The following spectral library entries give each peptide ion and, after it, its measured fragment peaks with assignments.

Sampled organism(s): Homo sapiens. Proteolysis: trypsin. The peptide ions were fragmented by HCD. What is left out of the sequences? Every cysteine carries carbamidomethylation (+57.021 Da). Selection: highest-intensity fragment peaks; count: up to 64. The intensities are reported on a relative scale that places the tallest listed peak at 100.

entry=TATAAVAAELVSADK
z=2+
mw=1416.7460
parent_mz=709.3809
Peak m/z          RelativeIntensity Ion
=====================================================
101.0716          16.89
102.0557          17.07             imm(E)
110.0720          29.08
120.0813          43.95
128.0712          14.39
129.1028          39.60             y1-H2O
130.0658          11.02
130.0868          19.01             y1-NH3
136.0761          26.59
143.1182          13.40             int(AV-CO)
145.0976          49.78             a2
147.1134          31.67             y1
171.1138          13.27             int(AV)
173.0928          79.35             b2
173.1283          13.13
175.1194          48.49
187.0718          12.15             int(AD)
199.1811          63.23
215.1397          11.29             int(EL-CO)
226.1193          26.66
227.1763          28.66
243.1339          15.80             int(EL)
244.0947          11.44
244.1305          41.80             y2-H2O
254.1516          10.78
256.1300          37.57             b3-H2O
262.1419          12.93             y2
274.1411          24.38             b3
284.1252          16.92
290.1463          31.35
298.1408          10.68
300.1557          11.60
315.1679          12.78             y3-H2O
327.1670          40.87             b4-H2O
333.1779          14.05             y3
342.2036          19.31             int(ELV)
380.1949          14.72
385.2068          11.25             int(AAEL)
397.2101          15.19
398.2052          48.39             b5-H2O
405.1732          14.66
411.2354          10.68
416.2158          23.67             b5
420.2104          51.81             y4
484.2809          10.86
497.2732          17.04             b6-H2O
519.2795          20.73             y5
591.2347          19.24
632.3644          18.82             y6
691.4346          19.13
692.4153          22.66
720.2795          26.66
761.4100          20.56             y7
832.4442          48.66             y8
833.4313          15.84
875.3660          29.81
890.3884          100.00
903.4812          97.27             y9
989.4581          18.32
1002.5505         50.44             y10
1073.5911         34.06             y11
1076.4879         19.98
1144.6257         16.27             y12
1191.5170         35.45
END
Estimated probability: 99%

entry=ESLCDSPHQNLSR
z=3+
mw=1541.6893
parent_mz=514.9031
Peak m/z          RelativeIntensity Ion
=====================================================
110.0721          6.73              imm(H)
112.0875          5.71              imm(R-NH3)
120.0813          14.28
129.0659          3.34
129.1028          12.17
130.0869          4.72
133.0435          9.57              imm(C(cam))
136.0760          15.16
143.1187          3.07
147.1131          14.21
152.0571          3.63
166.0622          3.69
171.0771          4.43
173.1293          3.67
175.1194          12.23             y1
178.0868          6.76
199.0718          4.64              b2-H2O
199.1446          6.45
223.1082          100.00
226.1666          7.31
235.1200          3.72
251.1033          9.86
256.1663          19.26
260.1970          7.35
272.1720          15.45
276.0655          4.08
317.2190          20.11
335.1459          3.09
341.2556          17.11
343.2090          11.13
347.2288          8.33
363.0988          3.26              int(CDS)
369.1882          5.51              y6-NH3 2+
369.2503          6.30
377.7022          15.07             y6 2+
405.6286          3.53
412.2607          3.86
416.2884          4.27
426.2281          13.51             y7 2+
431.1363          3.43
458.2365          6.97
469.6562          3.54
469.7433          4.43              y8 2+
475.1416          4.70
489.2790          5.92              y4
493.1594          5.88
500.1597          4.82
506.1839          6.54
518.2534          3.16              y9-H2O 2+
527.2581          8.43              y9 2+
547.3093          7.65
572.1442          3.37
598.2667          3.74              y10-H2O 2+
598.7634          6.22              y10-NH3 2+
607.2737          13.46             y10 2+
617.3373          9.97              y5
662.3366          10.56
754.3923          5.27              y6
771.2401          3.11
777.3637          45.27
851.4492          7.48              y7
863.2879          3.85
881.2868          3.09
899.2984          8.12
END
Estimated probability: 99%